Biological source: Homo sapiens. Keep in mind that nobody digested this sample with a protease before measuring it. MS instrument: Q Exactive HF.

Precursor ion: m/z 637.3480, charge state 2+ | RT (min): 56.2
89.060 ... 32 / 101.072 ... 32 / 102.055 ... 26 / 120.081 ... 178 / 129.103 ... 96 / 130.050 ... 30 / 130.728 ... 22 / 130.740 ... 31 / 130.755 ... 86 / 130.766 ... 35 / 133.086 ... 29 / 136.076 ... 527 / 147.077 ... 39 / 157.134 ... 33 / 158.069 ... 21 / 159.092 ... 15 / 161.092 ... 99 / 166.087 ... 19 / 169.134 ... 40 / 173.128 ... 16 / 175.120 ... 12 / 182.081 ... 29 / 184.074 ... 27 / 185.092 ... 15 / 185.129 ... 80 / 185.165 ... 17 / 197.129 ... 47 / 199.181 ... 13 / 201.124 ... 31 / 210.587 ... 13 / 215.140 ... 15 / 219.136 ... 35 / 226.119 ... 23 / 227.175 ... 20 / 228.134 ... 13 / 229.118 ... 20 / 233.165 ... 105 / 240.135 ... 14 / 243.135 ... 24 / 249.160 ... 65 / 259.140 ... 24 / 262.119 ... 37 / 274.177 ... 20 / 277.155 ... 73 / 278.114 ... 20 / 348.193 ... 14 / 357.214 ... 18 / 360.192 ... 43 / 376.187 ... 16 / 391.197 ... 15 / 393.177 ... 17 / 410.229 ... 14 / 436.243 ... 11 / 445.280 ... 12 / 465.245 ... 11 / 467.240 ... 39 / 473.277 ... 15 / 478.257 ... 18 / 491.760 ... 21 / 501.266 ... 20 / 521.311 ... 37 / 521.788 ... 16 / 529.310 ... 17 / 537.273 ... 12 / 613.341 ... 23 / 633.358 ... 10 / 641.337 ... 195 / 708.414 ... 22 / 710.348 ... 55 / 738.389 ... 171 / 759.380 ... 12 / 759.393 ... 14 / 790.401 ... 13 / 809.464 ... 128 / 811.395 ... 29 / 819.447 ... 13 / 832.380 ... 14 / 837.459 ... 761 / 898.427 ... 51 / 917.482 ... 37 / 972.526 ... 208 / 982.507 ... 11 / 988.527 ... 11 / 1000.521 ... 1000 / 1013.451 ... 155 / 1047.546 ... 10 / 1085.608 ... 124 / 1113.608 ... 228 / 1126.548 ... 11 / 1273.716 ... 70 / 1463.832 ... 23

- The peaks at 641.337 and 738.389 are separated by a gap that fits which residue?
  The interval measures 97.052 and matches proline (P), residue mass 97.053.

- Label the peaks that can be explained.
  y2 +AA 161.092
y3 +L 274.177
y6 +PVY 633.358
b7 641.337
b8 +P 738.389
b9 +V 837.459
b10 +Y 1000.521
b11 +L 1113.608
b9-H2O 819.447
b9-H2O++ 410.229
b10-H2O 982.507
b10-H2O++ 491.760
a1 102.055
a7 613.341
a9 809.464
a10 972.526
a11 1085.608
internal-LA-CO 157.134
internal-PV-CO 169.134
internal-LA 185.129
internal-PV 197.129
internal-GAP 226.119
internal-VGA 228.134
internal-YL-CO 249.160
internal-YL 277.155
internal-YLA 348.193
internal-PVY 360.192
internal-PVYL 473.277
imm. Y 136.076

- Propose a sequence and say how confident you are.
  ERVGAGAPVYLAA
P(correct): 99%

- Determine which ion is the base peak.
  Identity of m/z 1000.521: b10 - the first 10 residues (ERVGAGAPVY), charge 1+.